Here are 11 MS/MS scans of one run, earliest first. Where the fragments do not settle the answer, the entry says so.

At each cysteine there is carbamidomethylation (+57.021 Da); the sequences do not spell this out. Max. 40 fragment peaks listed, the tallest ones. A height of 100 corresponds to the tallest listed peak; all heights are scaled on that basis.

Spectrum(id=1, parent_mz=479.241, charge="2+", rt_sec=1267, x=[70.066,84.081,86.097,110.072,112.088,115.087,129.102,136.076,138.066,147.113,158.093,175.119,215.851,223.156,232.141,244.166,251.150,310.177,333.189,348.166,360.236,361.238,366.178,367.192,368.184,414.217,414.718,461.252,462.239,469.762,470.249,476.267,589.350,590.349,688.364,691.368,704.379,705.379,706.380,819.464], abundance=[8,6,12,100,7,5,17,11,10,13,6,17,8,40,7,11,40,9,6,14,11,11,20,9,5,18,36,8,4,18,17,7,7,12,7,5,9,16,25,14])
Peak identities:
414.718	y7-H2O^2
175.119	y1
112.088	immonium R-NH3
333.189	y3
158.093	y1-NH3
462.239	y4
Leading candidate: [Gln->pyro-Glu]-QVREEASR [60%]

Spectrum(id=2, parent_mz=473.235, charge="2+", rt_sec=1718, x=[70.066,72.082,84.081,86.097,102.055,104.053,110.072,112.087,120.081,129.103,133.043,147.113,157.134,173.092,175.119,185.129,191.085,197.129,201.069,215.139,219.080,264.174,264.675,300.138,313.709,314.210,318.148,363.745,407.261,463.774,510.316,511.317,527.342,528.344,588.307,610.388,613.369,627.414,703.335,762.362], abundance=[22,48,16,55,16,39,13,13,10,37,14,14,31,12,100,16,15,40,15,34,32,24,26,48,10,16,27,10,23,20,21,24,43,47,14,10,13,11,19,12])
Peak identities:
175.119	y1
86.097	immonium L/I
215.139	a2
703.335	y6
102.055	a1
588.307	y5
112.087	immonium R-NH3
Leading candidate: EIDGNIER [65%]

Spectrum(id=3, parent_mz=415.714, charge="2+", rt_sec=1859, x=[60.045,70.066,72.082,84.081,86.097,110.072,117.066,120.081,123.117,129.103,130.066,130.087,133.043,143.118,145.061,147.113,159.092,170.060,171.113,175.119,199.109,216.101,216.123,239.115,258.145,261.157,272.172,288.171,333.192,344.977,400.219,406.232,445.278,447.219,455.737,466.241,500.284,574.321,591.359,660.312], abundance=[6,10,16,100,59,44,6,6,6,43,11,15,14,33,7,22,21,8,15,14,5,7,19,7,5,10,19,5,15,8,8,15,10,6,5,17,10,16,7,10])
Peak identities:
86.097	immonium L/I
143.118	a2
272.172	y2
72.082	immonium V
171.113	b2
133.043	immonium C(cam)
175.119	y1
660.312	y5
500.284	y4
70.066	immonium P
Leading candidate: GLCVEPR [60%]

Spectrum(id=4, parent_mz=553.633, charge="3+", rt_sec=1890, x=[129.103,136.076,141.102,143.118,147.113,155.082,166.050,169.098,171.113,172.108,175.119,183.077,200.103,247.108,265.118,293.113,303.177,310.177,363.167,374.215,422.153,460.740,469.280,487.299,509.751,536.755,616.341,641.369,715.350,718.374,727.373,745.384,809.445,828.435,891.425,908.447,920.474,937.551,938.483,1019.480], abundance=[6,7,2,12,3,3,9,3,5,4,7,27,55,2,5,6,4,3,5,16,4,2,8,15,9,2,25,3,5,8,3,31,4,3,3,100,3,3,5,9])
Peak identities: -
Leading candidate: no peptide assigned
Several fragments fit a peptide of similar m/z: AQYEEIAQR (2+, m/z 554.28): y1 175.119, b2 200.103, y2 303.177, b3 363.167, y3 374.215, y4 487.299, y5 616.341, y6 745.384, y7 908.447

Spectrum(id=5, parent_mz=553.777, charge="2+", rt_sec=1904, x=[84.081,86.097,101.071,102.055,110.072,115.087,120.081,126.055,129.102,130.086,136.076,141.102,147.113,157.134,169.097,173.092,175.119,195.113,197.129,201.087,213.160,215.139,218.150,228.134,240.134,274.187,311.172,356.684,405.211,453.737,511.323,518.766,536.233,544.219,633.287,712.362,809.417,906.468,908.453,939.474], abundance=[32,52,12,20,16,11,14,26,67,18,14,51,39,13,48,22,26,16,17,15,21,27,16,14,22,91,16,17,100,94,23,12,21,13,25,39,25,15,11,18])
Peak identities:
405.211	y7^2
453.737	y8^2
274.187	y2
712.362	y6
175.119	y1
809.417	y7
633.287	PPPEPD internal
173.092	a2
536.233	PPEPD internal
102.055	immonium E
356.684	y6^2
906.468	y8
201.087	b2
Leading candidate: AEPPPEPDVR [85%]
Calculated monoisotopic mass: 1105.5404 Da
Protein: Uncharacterized protein (Esi_0035_0125, D7FYX2)
Species: Ectocarpus siliculosus

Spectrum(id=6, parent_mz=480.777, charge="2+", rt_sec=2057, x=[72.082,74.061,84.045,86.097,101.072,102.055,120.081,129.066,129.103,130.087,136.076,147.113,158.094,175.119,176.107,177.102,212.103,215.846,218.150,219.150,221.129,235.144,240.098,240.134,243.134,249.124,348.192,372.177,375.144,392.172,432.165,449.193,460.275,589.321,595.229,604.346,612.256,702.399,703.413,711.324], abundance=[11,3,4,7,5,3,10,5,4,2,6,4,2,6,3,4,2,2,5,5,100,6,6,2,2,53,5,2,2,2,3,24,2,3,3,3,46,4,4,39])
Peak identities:
72.082	immonium V
86.097	immonium L/I
175.119	y1
703.413	y7
604.346	y6
240.134	b3-H2O
158.094	y1-NH3
Leading candidate: ASVVAISSAR [45%]

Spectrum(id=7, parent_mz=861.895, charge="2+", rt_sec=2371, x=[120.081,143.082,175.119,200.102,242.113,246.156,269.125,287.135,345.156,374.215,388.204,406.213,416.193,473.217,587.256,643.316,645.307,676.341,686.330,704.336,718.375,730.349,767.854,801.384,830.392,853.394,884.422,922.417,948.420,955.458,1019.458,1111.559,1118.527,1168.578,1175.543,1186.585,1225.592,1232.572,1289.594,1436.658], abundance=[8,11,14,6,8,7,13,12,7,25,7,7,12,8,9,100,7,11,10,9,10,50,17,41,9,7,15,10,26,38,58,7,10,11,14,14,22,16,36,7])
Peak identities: -
Leading candidate: no reliable match

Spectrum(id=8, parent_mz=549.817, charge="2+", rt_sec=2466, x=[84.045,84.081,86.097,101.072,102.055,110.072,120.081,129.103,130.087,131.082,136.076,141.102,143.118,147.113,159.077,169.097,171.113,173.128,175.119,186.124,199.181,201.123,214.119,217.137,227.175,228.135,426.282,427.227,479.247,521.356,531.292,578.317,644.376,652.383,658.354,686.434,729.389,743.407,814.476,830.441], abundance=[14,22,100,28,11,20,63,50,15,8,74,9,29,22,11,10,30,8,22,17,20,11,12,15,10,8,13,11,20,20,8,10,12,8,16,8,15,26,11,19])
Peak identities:
86.097	immonium L/I
171.113	b2
143.118	a2
175.119	y1
644.376	y6
228.135	b3
531.292	y5
Leading candidate: AVGAGVLAPTSR [75%]

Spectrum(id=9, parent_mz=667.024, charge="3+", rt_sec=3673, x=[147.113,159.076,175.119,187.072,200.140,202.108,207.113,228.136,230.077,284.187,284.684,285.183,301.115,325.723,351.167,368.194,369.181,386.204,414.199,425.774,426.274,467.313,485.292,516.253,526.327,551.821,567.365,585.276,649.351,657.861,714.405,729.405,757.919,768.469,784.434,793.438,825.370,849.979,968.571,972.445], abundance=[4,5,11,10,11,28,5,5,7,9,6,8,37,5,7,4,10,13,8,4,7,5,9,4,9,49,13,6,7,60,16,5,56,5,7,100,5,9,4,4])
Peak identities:
793.438	y16^2
657.861	y13^2
757.919	y15^2
551.821	y11^2
301.115	b3
714.405	y14^2
386.204	a4
200.140	NI-CO internal
175.119	y1
187.072	b2
849.979	y17^2
414.199	b4
230.077	DN internal
649.351	y13-NH3^2
784.434	y16-H2O^2
228.136	NI internal
159.076	a2
729.405	y7-NH3
Leading candidate: ADNIASLPDGSVIGSASLRR [90%]
Calculated monoisotopic mass: 1998.0494 Da
Protein: hydroxymethylbilane synthase (PBGD, D7FMY2)
Species: Ectocarpus siliculosus

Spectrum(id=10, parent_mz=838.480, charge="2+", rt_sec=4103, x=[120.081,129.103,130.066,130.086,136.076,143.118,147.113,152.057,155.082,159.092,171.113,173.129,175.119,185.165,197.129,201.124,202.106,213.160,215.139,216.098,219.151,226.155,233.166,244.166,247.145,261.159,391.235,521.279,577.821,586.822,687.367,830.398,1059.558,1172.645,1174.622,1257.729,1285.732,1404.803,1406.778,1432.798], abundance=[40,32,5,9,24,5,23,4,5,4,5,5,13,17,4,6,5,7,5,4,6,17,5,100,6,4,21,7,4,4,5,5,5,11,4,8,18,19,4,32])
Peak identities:
244.166	y2
120.081	immonium F
1432.798	b13
129.103	y1-H2O
147.113	y1
391.235	y3
1404.803	a13
1285.732	b12
226.155	y2-H2O
1172.645	b11
130.086	y1-NH3
1257.729	a12
521.279	b10-H2O^2
201.124	SL internal
219.151	a2
247.145	b2
1059.558	b10
173.129	SL-CO internal
233.166	LF-CO internal
577.821	b11-H2O^2
261.159	LF internal
586.822	b11^2
Leading candidate: VFTGNRPSLSLLFPK [90%]
Calculated monoisotopic mass: 1674.9457 Da
Protein: Glucose-6-phosphate isomerase (Esi_0060_0128, D8LQV8)
Species: Ectocarpus siliculosus

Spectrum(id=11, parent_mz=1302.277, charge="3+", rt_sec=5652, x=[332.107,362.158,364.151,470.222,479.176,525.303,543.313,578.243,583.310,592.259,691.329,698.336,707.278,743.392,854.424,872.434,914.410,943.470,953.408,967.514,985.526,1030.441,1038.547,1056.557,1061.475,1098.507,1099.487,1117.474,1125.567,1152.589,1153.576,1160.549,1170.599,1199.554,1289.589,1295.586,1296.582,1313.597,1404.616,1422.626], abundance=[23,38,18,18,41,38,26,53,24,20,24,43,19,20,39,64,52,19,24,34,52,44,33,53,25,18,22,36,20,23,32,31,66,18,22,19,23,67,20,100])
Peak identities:
1422.626	y13
1170.599	b11
872.434	b8
1056.557	b10
985.526	b9
479.176	DTDF internal
854.424	b8-H2O
525.303	b5-H2O
362.158	y3
967.514	b9-H2O
1038.547	b10-H2O
1153.576	b11-NH3
543.313	b5
583.310	PGDTVI internal
953.408	y8
1152.589	b11-H2O
332.107	DTD internal
743.392	b7
1404.616	y13-H2O
364.151	TDF internal
470.222	PGDTV internal
Leading candidate: LTQTVAEEIANPVSPESTGSQQTNPGDTVIDTDFVED [90%]
Calculated monoisotopic mass: 3903.8022 Da
Protein: Chaperone protein DnaK (dnaK, D1J774)
Species: Ectocarpus siliculosus

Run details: The sample analysed here came from Ectocarpus siliculosus. The sample: strain: Ec32; material: histones from isolated nuclei; extract: acid-extracted histones, SDS-PAGE gel band, protease digest. Digestion was done with trypsin. Recorded with HCD fragmentation (instrument: Q Exactive HF-X).